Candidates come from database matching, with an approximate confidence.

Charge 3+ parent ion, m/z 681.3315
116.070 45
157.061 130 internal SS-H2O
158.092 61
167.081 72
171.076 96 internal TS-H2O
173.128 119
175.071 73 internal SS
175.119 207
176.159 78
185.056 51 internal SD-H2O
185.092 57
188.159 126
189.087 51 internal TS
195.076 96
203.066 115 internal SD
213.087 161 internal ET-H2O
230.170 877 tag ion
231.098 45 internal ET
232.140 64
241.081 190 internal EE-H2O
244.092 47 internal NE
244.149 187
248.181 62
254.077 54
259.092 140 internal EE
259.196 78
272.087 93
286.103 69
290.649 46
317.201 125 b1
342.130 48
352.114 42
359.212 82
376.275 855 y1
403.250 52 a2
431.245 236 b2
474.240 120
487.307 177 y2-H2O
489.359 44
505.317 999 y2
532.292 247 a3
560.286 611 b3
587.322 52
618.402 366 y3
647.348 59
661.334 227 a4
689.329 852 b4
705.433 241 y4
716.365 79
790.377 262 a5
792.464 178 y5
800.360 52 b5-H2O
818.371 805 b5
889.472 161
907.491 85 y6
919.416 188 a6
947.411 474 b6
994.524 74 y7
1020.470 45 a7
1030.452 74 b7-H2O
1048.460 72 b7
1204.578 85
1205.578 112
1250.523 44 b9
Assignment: (tmt)-SNEEEETSDSSLEK(tmt) (confident, 99%)
PTMs: a TMT 6/10/11-plex tag on the N-terminus and a TMT 6/10/11-plex tag on K14 | Error: -0.7 ppm | Backbone bonds with an ion: 13 of 13 | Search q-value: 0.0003 | Source protein: Supervillin (SVIL, O95425) | Position in protein: 56-69 | Protein's organism: Homo sapiens | Observed mass: 2040.973 Da | Residues the ladder does not order: none
Looks chimeric with: (tmt)-EDLESSGLQR, 2+, precursor 681.86. Ions: y1 175.12, b2 474.24, b3 587.32, y6 647.35, b4 716.37, y8 889.47

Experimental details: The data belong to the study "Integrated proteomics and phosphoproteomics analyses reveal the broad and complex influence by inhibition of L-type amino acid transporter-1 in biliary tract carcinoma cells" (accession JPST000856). The biological source of the sample is Homo sapiens. The sample: strain: KKU-213; material: biliary tract cancer cells; extract: whole proteome. The peptides come from proteins digested with trypsin. Acquisition was done on Q Exactive.